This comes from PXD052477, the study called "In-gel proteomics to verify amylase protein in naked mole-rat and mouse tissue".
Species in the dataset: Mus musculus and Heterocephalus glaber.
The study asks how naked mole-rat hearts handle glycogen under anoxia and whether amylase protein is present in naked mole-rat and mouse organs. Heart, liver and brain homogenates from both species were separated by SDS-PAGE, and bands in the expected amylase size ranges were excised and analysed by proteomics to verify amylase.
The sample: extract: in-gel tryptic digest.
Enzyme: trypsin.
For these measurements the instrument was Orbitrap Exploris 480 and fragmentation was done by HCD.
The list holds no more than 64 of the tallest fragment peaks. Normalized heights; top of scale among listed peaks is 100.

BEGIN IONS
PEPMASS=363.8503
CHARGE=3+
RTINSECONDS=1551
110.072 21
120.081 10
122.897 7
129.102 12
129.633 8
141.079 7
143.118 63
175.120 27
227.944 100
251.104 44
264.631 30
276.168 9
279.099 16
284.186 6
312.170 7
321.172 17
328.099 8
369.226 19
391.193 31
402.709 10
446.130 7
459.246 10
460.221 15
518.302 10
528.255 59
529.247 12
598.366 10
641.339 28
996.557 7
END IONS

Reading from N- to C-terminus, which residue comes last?
Residue: arginine (R).

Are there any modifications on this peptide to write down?
No modification to report.

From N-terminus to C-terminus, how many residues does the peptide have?
It contains 9 residues.

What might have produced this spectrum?
GLDYLHSER
How sure: 99%

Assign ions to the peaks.
mz,ion
143.118,a(2)
528.255,y(4)
251.104,int. DY-CO
391.193,y(3)
264.631,y(4)++
641.339,y(5)
175.120,y(1)
110.072,H immonium
321.172,y(5)++
279.099,int. DY
460.221,y(7)++
529.247,int. DYLH
402.709,y(6)++
312.170,y(5)-H2O++

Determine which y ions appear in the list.
y1, y3, y4, y5, y6 and y7.

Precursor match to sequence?
Theoretical m/z 363.8490; mass error +3.7 ppm.